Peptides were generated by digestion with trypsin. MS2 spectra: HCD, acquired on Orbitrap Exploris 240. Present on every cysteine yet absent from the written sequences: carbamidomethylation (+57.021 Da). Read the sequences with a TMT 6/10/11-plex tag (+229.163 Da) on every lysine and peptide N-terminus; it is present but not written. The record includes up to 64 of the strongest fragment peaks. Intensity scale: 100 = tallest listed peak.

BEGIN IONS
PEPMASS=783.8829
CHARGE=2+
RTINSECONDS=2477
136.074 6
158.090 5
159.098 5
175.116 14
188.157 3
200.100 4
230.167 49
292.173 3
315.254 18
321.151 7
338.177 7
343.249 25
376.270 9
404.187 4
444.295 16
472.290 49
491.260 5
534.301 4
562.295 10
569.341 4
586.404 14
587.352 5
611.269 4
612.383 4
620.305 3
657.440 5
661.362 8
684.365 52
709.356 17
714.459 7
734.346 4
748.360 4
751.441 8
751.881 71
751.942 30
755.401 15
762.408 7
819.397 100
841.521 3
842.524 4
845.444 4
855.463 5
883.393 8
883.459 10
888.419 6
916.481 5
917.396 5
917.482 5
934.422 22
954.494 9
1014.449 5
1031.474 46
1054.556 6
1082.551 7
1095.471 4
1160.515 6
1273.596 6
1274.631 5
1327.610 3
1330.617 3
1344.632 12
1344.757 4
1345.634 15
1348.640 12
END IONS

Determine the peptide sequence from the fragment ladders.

The 2+ precursor ion, m/z 783.8829, has neutral mass 1565.751 Da.

Take water plus a proton (19.018) as the start and read the y series from the C-terminus:
y1 175.116: +156.098 = R
y2 338.177: +163.061 = Y
y? 883.393: +545.216 = unidentified residues
y? 1095.471: +212.078 = a gap that could be D + P
From: last y ion; to: whole peptide (MH+); difference: 471.29 = a gap that could be E + L/I, after taking off the terminal +229.16

b series (read from the N-terminus; start 1.007, a proton):
b1 343.249: +342.242 = L/I with the terminal +229.16
b2 472.290: +129.041 = E
b3 569.341: +97.051 = P
b4 684.365: +115.024 = tentatively D
b5 755.401: +71.036 = A
b6 883.459: +128.058 = Q
b7 954.494: +71.035 = A
b8 1082.551: +128.057 = Q
Interval from the last b ion to the full peptide (MH+ less H2O): 466.20 = unidentified residues

Given the precursor mass, the b ion at 1082.551 and the y ion at 338.177 break bonds that are 147.04 apart: M(+15.99)

These steps get as far as LEP<gap 115.024>AQAQM[Oxidation]YR, leaving the gaps open. Mass does not tell L from I, so L stands for either.

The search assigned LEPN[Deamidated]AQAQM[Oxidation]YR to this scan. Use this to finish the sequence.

115.024 Da is N[Deamidated], whose residues add up to 115.027.
Calculated mass 1565.771 Da; observed 1565.751 Da.

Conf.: near certain, 99%
Peak annotations: Imm-Y 136.07, y1-NH3+ 158.09, y1+ 175.12, intact tag 230.17, a1+ 315.25, y2-NH3+ 321.15, y2+ 338.18, b1+ 343.25, a2+ 444.30, b2+ 472.29, b3+ 569.34, internal-PN[Deamidated]AQAQ 611.27, y5-CH4SO+ 620.31, b4+ 684.37, y6-CH4SO+ 748.36, parent-CH4SO++ 751.88, b5+ 755.40, y7-CH4SO+ 819.40, a6+ 855.46, y7+ 883.39, b6+ 883.46, y8-CH4SO+ 934.42, b7+ 954.49, y9-CH4SO+ 1031.47, a8+ 1054.56, b8+ 1082.55, y9+ 1095.47, y10-CH4SO+ 1160.52